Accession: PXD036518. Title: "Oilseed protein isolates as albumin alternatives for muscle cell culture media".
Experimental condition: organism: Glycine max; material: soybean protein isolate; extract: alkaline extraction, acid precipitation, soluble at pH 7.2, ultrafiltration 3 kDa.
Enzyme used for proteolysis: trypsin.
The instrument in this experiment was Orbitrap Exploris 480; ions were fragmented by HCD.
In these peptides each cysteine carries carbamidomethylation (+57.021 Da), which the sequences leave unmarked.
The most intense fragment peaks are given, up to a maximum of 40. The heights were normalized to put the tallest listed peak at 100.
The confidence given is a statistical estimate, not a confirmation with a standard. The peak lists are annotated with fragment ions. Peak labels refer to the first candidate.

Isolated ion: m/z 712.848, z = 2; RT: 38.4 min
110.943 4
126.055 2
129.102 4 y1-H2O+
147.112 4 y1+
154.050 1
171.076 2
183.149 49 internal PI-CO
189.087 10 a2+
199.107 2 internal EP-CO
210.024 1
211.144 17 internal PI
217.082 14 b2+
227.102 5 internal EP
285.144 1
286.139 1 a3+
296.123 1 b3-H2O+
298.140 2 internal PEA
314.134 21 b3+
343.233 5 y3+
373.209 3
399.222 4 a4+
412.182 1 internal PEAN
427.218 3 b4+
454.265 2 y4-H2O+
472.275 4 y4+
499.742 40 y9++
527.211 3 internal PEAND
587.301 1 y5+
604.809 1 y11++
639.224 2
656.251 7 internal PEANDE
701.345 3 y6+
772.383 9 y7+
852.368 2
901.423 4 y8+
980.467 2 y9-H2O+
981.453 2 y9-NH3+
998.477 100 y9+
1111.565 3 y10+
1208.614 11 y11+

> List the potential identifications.
SEPIPEANDEPVK
Probability: 0.99

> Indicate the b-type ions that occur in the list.
b2, b3 and b4.

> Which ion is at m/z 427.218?
m/z 427.218 represents b4+, namely the first 4 residues (SEPI), charge 1+.